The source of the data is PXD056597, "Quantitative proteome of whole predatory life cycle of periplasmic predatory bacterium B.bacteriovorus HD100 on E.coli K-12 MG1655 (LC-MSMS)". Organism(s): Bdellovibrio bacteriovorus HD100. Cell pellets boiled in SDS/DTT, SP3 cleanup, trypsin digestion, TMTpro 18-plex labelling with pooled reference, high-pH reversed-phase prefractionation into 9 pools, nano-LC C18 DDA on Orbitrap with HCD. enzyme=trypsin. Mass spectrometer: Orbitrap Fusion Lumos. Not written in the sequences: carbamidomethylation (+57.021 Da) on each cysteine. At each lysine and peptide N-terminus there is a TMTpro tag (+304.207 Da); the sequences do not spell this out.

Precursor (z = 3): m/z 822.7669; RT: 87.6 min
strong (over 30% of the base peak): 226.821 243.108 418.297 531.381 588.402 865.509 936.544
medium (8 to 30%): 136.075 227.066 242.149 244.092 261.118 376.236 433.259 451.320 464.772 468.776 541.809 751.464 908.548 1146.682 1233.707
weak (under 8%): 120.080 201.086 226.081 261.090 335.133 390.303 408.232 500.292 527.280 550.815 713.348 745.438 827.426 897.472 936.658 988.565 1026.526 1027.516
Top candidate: IIGYNAPLSTQEGLAEMIQN
Chance of being right: 90%
Modifications: only the fixed ones; Elemental formula: C102[13C]7H177N25[15N]2O35S; Theoretical neutral mass: 2465.2797 Da; Mass error: -0.3 ppm; Protein match: UDP-N-acetyl-D-quinovosamine 4-epimerase (Bd1697, Q6MMD8); Neutral mass: 2465.279 Da; Order taken from the database: P7-L8, T10-I18, Q19-N20
Marked peaks: imm Y 136.075, int. AE 201.086, int. IQ 242.149, y2-H2O 243.108, y2-NH3 244.092, int. EM 261.090, y2 261.118, int. GYN 335.133, a1 390.303, b1 418.297, int. PLSTQ 527.280, b2 531.381, b3 588.402, b4 751.464, b5 865.509, a6 908.548, b6 936.544, b8 1146.682, b9 1233.707